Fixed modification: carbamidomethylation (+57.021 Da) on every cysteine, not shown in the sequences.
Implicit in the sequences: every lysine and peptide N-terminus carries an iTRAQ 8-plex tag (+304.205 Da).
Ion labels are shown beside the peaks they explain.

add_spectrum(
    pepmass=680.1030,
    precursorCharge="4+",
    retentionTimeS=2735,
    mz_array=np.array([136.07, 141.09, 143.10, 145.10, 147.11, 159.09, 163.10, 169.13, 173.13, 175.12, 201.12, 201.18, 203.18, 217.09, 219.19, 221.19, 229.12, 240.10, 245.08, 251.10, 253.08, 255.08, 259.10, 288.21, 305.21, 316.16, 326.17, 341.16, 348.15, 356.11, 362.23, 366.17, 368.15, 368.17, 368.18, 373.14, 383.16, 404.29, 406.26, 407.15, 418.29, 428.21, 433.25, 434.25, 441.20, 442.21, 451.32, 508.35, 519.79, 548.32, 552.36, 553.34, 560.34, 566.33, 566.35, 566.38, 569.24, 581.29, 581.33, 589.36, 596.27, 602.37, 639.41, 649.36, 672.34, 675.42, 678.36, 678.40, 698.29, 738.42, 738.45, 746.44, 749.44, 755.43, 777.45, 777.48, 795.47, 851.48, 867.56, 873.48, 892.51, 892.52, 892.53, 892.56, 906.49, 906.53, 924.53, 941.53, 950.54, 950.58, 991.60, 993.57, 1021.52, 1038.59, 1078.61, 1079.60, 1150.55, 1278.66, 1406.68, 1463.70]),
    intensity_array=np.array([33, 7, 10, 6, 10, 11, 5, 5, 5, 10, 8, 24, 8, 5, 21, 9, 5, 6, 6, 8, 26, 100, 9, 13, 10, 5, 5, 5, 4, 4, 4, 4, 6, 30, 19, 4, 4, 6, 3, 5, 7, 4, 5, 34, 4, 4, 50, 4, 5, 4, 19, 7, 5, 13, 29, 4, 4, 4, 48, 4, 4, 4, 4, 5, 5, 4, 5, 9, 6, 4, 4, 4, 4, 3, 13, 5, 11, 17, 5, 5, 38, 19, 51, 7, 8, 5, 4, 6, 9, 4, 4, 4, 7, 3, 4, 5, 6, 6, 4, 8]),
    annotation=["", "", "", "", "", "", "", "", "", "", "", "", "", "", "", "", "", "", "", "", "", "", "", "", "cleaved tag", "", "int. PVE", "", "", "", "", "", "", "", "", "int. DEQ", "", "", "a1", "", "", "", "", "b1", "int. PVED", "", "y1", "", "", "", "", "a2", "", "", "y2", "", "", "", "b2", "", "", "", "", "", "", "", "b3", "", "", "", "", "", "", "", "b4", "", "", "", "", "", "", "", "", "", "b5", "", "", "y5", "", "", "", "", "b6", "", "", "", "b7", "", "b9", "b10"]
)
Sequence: EFPVEDEQQGLSLDFLDK
Reliability: very strong
Formula: C108[13C]14H189N27[15N]2O40
Calculated mass: 2716.4057 Da
Mass error: -8.4 ppm
Intensity explained: 24%
Bond coverage: 12 of 17
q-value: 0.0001
From protein: Cyanobacterial aminoacyl-tRNA synthetase CAAD domain-containing protein (Ahy_Scaffold1g107513, A0A444WW96)
Residues: 94-111
Protein's organism: Arachis hypogaea
Order taken from the database: L11-L13, D14-L16

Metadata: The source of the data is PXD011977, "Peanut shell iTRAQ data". The sample was obtained from Arachis hypogaea. Sample details: run type: fraction series; material: shell; extract: high-pH reversed-phase peptide fraction; itraq channels: mixed treatment conditions. The proteins had been digested by trypsin. Mass spectrometer used: TripleTOF 5600.